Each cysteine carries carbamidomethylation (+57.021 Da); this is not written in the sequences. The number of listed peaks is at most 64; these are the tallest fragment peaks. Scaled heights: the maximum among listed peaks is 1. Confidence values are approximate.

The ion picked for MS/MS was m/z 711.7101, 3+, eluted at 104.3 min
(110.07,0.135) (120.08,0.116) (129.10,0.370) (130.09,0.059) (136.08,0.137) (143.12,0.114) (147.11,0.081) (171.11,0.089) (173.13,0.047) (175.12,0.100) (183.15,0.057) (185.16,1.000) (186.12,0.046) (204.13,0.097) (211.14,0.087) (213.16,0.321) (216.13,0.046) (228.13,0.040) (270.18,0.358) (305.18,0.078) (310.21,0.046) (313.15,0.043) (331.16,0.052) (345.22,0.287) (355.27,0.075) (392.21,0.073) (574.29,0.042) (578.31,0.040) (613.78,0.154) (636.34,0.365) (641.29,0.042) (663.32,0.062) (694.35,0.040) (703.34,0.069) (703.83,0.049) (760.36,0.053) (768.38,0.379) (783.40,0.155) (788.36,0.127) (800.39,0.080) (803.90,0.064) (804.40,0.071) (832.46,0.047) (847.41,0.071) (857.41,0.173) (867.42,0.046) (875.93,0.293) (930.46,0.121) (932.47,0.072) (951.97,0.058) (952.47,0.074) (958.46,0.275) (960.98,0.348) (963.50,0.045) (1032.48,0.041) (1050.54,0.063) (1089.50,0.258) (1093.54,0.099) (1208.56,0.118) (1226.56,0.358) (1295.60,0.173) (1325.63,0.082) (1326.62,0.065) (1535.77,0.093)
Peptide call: VIGLGSAPLVHMTGPENDGIR [99%]
Molecular formula: C92H153N27O29S
Calculated mass: 2132.1048 Da
Explained intensity: 67%
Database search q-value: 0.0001
Protein match: Butyrophilin-like protein 1 (Btnl1, Q7TST0)
Location: 144-164
Taxon: Mus musculus
Residues the ladder does not order: V1-I2, P8-L9, N17-D18, G19-I20
Fragment ions:
a2 185.16
y14 2+ 768.38
b3 270.18
y11 1226.56
y19 2+ 960.98
b2 213.16
y17 2+ 875.93
y3 345.22
y9 958.46
y10 1089.50
y8 857.41
y11 2+ 613.78
imm H 110.07
int IG-CO 143.12
y1 175.12
y14 1535.77
int IG 171.11
int PL 211.14
y12 1325.63
y7 800.39
y19-NH3 2+ 952.47
y18 2+ 932.47
y16 2+ 847.41
y15 2+ iso1 804.40
y6 703.34
y15 2+ 803.90
y12 2+ 663.32
y19-H2O 2+ 951.97
int PL-CO 183.15
y17-NH3 2+ 867.42
int PLV 310.21
int GSAP 313.15
y5 574.29
int PLVHM 578.31
int GLG 228.13
Likely co-fragmented peptide: KSDYFFPFSTGK/2 at m/z 712.35, with y1 147.11, y2 204.13, b2 216.13, y3 305.18, b3 331.16, y4 392.21, y6 636.34, b5 641.29, y7 783.40, b6 788.36, b8 1032.48, y9 1093.54, y10 1208.56, y11 1295.60

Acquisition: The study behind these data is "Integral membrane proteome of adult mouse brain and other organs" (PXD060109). The material is from Mus musculus. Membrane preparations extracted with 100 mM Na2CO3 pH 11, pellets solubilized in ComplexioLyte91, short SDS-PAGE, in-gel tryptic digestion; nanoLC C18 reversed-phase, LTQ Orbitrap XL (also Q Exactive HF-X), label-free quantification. The sample: genotype: wild type; material: intestine; extract: integral membrane fraction (carbonate-extracted); time: adult. Protease used: trypsin.